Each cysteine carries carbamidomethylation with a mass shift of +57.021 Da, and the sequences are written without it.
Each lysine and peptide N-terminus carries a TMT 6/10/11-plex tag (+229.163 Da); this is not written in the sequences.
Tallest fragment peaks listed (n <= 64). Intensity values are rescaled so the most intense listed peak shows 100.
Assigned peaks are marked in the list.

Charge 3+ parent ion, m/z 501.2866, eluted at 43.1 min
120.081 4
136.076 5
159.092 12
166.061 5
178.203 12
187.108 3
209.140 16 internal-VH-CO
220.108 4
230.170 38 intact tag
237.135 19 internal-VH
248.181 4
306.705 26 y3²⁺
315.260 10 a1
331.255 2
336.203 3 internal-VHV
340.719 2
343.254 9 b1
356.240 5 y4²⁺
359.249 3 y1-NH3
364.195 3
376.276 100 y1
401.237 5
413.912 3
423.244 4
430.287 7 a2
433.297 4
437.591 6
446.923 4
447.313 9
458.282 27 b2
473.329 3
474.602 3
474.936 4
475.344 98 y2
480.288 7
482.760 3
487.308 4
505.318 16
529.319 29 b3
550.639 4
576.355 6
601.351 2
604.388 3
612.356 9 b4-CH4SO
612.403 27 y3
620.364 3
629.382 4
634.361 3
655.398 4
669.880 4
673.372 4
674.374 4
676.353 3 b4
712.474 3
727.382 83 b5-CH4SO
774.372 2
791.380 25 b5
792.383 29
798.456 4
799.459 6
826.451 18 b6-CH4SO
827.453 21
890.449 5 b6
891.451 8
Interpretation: IDAM(+15.99)DVHVK (99%)
Molecular formula: C60[13C]8H114N14[15N]2O19S; Theoretical neutral mass: 1500.8376 Da; Bonds covered: 8 of 8; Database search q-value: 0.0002

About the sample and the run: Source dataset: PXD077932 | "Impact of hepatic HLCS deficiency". Source organism: Mus musculus. Recorded for this sample: run type: fraction series; material: liver; genotype: Hlcs floxed; time: 24 h fasted; tmt mix: eGFP-injected control and iCre-injected Hlcs liver knockout; fraction: 13. For digestion, trypsin was used. The peptide ions were fragmented by HCD; the mass spectrometer was Orbitrap Fusion Lumos.